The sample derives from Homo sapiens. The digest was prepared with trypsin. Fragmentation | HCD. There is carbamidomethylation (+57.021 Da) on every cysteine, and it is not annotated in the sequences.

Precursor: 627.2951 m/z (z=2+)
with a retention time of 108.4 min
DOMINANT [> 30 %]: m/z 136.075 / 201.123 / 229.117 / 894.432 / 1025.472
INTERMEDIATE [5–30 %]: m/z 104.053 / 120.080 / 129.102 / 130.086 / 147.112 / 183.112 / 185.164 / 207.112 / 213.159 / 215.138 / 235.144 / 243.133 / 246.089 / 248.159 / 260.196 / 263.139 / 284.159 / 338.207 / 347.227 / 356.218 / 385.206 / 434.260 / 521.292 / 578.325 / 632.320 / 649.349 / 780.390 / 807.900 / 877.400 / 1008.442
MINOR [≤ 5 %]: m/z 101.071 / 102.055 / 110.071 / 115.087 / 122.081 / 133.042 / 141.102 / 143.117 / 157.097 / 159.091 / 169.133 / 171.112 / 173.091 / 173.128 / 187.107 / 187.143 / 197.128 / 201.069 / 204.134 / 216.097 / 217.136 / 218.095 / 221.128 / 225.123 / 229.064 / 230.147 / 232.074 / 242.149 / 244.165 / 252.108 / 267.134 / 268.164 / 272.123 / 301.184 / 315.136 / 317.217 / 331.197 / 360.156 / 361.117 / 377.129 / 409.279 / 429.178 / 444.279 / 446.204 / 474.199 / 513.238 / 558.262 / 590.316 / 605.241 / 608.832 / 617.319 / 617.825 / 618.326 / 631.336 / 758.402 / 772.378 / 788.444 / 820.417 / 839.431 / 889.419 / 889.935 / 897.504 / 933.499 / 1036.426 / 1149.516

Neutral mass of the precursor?
Computed: 1252.576 Da. Method: (m/z − 1.00728) × 2.

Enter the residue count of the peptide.
Residue count: 11.

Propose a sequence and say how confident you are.
DLMNMQSSSLK
P(correct): 99%

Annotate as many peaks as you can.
{"101.071": "imm(Q)", "104.053": "imm(M)", "129.102": "y1-H2O", "130.086": "y1-NH3", "147.112": "y1", "201.123": "a2", "216.097": "int. QS", "218.095": "int. MN-CO", "229.117": "b2", "246.089": "int. MN", "260.196": "y2", "347.227": "y3", "360.156": "b3", "377.129": "int. MNM", "434.260": "y4", "446.204": "a4", "474.199": "b4", "513.238": "y9++", "521.292": "y5", "605.241": "b5", "631.336": "y6-H2O", "632.320": "y6-NH3", "649.349": "y6", "780.390": "y7", "877.400": "y8-NH3", "894.432": "y8", "1008.442": "y9-NH3", "1025.472": "y9"}

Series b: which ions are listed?
b2, b3, b4 and b5.

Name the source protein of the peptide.
Protein DOP1B (DOP1B, Q9Y3R5), residues 2008 to 2018.

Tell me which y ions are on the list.
y1, y2, y3, y4, y5, y6, y7, y8 and y9.